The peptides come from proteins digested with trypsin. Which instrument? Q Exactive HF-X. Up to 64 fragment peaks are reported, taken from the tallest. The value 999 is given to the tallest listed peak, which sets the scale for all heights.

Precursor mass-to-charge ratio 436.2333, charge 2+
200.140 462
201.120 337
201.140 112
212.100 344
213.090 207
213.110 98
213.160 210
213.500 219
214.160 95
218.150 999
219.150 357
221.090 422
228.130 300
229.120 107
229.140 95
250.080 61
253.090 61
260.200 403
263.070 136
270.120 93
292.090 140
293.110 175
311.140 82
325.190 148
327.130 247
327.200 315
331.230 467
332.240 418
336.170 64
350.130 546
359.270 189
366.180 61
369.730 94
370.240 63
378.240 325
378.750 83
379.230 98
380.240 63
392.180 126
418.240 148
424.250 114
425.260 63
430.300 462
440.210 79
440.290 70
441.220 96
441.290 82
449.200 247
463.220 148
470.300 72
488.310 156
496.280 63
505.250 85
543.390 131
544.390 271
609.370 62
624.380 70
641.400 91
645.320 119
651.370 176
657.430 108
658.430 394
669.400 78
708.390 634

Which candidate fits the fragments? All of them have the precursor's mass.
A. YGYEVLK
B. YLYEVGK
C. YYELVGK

Chosen: A (YGYEVLK). Matched b and y ions by option: 6 for A, 2 for B and 2 for C.

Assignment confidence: 99%
Annotation: 221.09 [b2], 260.20 [y2], 359.27 [y3], 470.30 [y4-H2O], 488.31 [y4], 651.37 [y5], 708.39 [y6]